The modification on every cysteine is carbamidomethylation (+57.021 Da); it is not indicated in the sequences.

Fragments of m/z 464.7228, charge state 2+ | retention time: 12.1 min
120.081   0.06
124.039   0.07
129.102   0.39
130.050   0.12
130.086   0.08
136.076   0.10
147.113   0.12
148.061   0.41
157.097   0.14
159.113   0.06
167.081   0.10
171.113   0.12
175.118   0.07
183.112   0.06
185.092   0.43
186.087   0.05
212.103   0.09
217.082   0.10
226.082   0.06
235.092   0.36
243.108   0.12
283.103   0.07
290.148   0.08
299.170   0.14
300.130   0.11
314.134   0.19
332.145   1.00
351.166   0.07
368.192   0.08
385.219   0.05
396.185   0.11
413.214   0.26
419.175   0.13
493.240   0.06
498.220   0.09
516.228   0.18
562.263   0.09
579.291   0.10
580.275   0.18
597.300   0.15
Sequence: LGQNPSPSE (prob. 99%)
Modified residues: none | Molecular formula: C38H61N11O16 | Calculated mass: 927.4298 Da | Matched intensity: 77% | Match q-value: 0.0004 | Protein: Calmodulin (2, A0A2B4SJV1) | Organism: Stylophora pistillata | Observed mass: 927.431 Da | Order not fixed by the main ion series: L1-G2
Ions assigned: 332.145 y3, 185.092 int(PS), 148.061 y1, 235.092 y2, 413.214 b4, 314.134 y3-H2O, 580.275 b6-NH3, 516.228 y5, 597.300 b6, 157.097 int(PS-CO), 299.170 b3, 419.175 y4, 171.113 b2, 243.108 int(QN), 130.050 y1-H2O, 300.130 int(GQN), 396.185 b4-NH3, 167.081 int(PS-H2O), 217.082 y2-H2O, 579.291 b6-H2O, 212.103 int(NP), 498.220 y5-H2O, 493.240 b5-NH3, 385.219 a4, 186.087 int(GQ)

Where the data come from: For digestion, trypsin was used. Fragmentation | HCD.